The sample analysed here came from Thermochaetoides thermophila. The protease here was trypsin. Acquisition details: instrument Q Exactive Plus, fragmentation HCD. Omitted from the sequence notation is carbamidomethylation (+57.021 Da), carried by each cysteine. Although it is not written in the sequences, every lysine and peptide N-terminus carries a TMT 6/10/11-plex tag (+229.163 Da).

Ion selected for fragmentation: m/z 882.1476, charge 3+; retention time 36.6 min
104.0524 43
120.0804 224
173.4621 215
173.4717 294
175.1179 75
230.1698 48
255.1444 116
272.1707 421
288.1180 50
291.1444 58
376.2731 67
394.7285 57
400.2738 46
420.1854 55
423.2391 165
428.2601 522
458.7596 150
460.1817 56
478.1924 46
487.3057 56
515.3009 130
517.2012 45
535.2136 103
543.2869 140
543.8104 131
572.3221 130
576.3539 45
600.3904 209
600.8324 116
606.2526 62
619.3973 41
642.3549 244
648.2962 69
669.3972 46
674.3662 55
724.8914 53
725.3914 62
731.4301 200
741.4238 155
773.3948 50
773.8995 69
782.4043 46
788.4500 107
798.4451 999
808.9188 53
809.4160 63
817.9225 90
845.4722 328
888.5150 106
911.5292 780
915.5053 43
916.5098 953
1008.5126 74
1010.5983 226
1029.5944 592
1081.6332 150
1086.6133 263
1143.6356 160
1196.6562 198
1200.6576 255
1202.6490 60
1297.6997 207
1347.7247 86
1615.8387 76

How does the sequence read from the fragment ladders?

The neutral mass is 2643.421 Da for the 3+ precursor at m/z 882.1476.

y series, C-terminal residue first, counted from water plus a proton (19.018):
y1 175.1179: +156.1001 = R
y2 272.1707: +97.0528 = P
y? 428.2601: +156.0894 = a gap consistent with R, or G + V
y? 543.2869: +115.0268 = D
y? 642.3549: +99.0680 = V
y? 741.4238: +99.0689 = V
y? 798.4451: +57.0213 = G
y? 911.5292: +113.0841 = L/I
y? 1010.5983: +99.0691 = V
y? 1081.6332: +71.0349 = A
y? 1196.6562: +115.0230 = D
y? 1297.6997: +101.0435 = T
y? 1615.8387: +318.1390 = a gap (residues unknown)
Remaining mass between the last y ion and MH+: 1028.59 = a gap (residues unknown)

Start at 1.007 (a proton) and follow the b series from the N-terminus:
b2 400.2738: +399.2665 = a gap consistent with A + V, or G + L/I, after taking off the terminal +229.16
b3 487.3057: +87.0319 = S
b4 600.3904: +113.0847 = L/I
b5 731.4301: +131.0397 = M
b6 788.4500: +57.0199 = G
b7 845.4722: +57.0222 = G
b8 916.5098: +71.0376 = A
b9 1029.5944: +113.0846 = L/I
b10 1086.6133: +57.0189 = G
b11 1143.6356: +57.0223 = G
b12 1200.6576: +57.0220 = G
b13 1347.7247: +147.0671 = F

From these steps alone: {399.2665}SLMGGALGGGFTDAVLGVVD{156.0894}PR. Leu and Ile weigh the same, so both are written L.

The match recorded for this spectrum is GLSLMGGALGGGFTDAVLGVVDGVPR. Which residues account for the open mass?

399.2665 Da is [+229.1629]-GL, whose residues add up to 399.268.
156.0894 Da is GV, whose residues add up to 156.090.
Calculated mass 2643.426 Da; observed 2643.421 Da.

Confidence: 99%
Annotated peaks:
ion	m/z
y1	175.12
y2	272.17
y4	428.26
y5	543.29
y6	642.35
y7	741.42
y8	798.45
y9	911.53
y10	1010.60
y11	1081.63
y12	1196.66
y13	1297.70
y17	1615.84
b2	400.27
b3	487.31
b4	600.39
b5	731.43
b6	788.45
b7	845.47
b8	916.51
b9	1029.59
b10	1086.61
b11	1143.64
b12	1200.66
b13	1347.72
y2-NH3	255.14
a8	888.52
internal-TDA	288.12
immonium M	104.05
immonium F	120.08
intact tag	230.17